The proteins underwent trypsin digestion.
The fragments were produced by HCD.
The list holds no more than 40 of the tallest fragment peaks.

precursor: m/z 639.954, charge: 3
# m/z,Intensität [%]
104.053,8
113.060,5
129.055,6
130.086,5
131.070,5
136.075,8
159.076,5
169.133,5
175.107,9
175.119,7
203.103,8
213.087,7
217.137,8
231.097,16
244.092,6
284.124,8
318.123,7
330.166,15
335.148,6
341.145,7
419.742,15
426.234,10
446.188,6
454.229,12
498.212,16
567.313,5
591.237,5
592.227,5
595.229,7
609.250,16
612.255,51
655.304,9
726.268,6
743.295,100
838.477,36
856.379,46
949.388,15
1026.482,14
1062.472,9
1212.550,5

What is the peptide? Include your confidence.
TTENYPN(deam)AGLIMNYC(cam)R 0.99

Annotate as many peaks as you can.
743.295 y5 | 612.255 y4 | 856.379 y6 | 609.250 b5 | 231.097 int(TE) | 498.212 y3 | 949.388 b9 | 1026.482 y8 | 454.229 int(PN(deam)AGL) | 655.304 y11^2 | 1062.472 b10 | 175.107 a2 | 136.075 Y immonium | 284.124 int(PN(deam)A) | 203.103 b2 | 104.053 M immonium | 213.087 int(PN(deam)) | 595.229 y4-NH3 | 175.119 y1 | 341.145 int(PN(deam)AG) | 318.123 y2-NH3 | 335.148 y2 | 726.268 y5-NH3 | 446.188 b4 | 244.092 int(EN) | 592.227 b5-NH3 | 567.313 int(PN(deam)AGLI) | 591.237 b5-H2O | 1212.550 y10

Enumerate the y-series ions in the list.
y1, y2, y3, y4, y5, y6, y8, y10 and y11.

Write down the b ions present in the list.
b2, b4, b5, b9 and b10.

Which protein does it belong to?
Apolipoprotein(a) (LPA, P08519), residues 63 to 78.